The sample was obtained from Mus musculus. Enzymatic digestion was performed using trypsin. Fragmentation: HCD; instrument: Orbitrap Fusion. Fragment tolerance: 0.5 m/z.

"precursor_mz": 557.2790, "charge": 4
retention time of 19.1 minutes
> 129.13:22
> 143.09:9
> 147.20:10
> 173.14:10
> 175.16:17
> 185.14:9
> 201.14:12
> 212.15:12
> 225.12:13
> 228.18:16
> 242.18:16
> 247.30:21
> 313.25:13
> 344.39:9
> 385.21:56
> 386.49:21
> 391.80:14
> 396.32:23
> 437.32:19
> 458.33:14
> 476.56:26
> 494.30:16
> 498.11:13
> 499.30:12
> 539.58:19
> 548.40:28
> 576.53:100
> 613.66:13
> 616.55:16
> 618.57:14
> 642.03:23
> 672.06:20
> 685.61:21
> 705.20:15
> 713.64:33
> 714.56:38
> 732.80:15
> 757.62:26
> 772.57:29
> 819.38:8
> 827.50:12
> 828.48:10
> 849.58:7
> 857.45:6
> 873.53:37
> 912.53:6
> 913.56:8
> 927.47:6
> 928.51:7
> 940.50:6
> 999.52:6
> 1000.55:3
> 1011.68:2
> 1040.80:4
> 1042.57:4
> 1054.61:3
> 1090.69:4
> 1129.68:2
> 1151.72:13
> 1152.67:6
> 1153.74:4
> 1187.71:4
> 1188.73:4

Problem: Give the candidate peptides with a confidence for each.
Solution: HSVSTSNSGSMPNLAQKDPLR
P(correct): 0.99
Close rivals: n/a

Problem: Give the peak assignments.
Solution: y10++ (576.53); y3 (385.21); y13++ or b7 (713.64); y13+++ (476.56); y14++ (757.62); y11++ (642.03); y12++ (685.61); y1 (175.16); b5-H2O (494.30); b2 (225.12); y10 (1151.72); y7 (827.50); y10 M+1 (1152.67); b18-H2O++ (912.53); b9 (857.45); b10-NH3 (927.47); y8 (940.50); y9 (1054.61)

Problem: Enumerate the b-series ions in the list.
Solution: b2 and b9.

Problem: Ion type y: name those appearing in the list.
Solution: y1, y3, y7, y8, y9, y10, y11, y12, y13 and y14.